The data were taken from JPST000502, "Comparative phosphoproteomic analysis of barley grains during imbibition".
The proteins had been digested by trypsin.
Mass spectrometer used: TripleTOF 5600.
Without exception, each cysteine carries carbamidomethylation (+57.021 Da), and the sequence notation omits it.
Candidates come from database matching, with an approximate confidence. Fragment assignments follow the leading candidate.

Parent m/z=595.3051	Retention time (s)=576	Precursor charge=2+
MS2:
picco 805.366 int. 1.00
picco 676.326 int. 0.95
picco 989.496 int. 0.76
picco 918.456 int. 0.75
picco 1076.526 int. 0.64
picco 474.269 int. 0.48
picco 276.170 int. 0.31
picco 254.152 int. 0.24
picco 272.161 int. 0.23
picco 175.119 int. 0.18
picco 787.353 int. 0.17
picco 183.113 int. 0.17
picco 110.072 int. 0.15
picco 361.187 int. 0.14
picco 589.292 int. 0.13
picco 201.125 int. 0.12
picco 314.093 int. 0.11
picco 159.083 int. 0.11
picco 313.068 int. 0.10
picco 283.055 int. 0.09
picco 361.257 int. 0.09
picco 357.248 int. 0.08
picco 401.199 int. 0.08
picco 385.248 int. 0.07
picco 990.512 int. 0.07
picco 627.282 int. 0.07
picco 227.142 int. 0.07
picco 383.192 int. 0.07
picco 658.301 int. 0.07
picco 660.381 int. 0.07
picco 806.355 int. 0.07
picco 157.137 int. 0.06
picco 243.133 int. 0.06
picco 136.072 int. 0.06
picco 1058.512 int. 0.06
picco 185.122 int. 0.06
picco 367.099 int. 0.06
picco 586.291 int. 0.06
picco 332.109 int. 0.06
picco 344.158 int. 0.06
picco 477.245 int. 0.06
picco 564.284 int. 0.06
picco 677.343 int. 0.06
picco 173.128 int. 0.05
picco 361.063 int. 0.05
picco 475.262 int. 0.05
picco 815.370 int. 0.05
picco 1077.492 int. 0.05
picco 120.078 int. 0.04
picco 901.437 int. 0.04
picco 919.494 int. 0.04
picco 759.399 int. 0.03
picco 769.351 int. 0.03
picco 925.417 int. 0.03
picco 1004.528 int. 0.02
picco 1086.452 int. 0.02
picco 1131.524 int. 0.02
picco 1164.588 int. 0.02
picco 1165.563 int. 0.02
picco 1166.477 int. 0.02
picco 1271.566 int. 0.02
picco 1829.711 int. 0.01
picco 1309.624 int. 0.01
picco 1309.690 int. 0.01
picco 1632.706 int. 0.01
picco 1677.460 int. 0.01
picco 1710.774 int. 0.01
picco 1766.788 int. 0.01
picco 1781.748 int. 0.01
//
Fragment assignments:
805.366 y7
676.326 y6
989.496 y9
918.456 y8
1076.526 y10
474.269 y4
254.152 b3-H2O
272.161 b3
175.119 y1
787.353 y7-H2O
183.113 b2-H2O
361.187 y3
589.292 y5
201.125 b2
357.248 a4
385.248 b4
243.133 int LE
1058.512 y10-H2O
332.109 int ESD
344.158 y3-NH3
173.128 a2
901.437 y8-NH3
Call: ISALESDIADR [0.99]
Modified residues: none
Calculated mass: 1188.5986 Da
Error: -2.5 ppm
Matched intensity: 71%
Bonds covered: 9 of 10
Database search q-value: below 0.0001
Neutral mass: 1188.596 Da
Order not shown by the fragments: A9-D10